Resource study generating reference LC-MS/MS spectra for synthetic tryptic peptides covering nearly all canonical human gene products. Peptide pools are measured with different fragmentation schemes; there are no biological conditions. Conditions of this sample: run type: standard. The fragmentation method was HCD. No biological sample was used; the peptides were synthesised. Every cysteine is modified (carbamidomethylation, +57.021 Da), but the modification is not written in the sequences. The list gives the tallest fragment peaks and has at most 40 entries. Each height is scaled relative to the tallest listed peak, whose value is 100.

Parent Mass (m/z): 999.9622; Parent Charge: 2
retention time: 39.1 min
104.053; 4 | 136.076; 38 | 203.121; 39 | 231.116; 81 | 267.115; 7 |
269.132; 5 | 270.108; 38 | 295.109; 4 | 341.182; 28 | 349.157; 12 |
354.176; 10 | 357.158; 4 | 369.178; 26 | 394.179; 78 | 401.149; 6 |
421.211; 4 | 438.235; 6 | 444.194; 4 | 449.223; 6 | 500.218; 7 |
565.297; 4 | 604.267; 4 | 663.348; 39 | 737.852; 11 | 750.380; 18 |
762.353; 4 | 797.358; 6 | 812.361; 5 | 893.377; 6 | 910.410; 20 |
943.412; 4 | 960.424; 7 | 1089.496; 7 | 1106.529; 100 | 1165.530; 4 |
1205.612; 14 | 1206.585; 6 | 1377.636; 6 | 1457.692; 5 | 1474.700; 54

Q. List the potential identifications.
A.
#1 MVYMPGDVPVCSPQQYK, probability 0.99

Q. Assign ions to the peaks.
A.
mz,ion
104.053,imm. M
136.076,imm. Y
203.121,a2
231.116,b2
267.115,int YM-CO
270.108,int PGD
295.109,int YM
354.176,int PQQ
357.158,int PVC
369.178,int PGDV
394.179,b3
401.149,int MPGD
421.211,y3-NH3
438.235,y3
444.194,int PVCS
565.297,int PGDVPV
604.267,b5-H2O
663.348,y5
737.852,y13(2+)
750.380,y6
893.377,b8
910.410,y7
1089.496,b10
1106.529,y9
1205.612,y10
1377.636,y12
1457.692,y13-NH3
1474.700,y13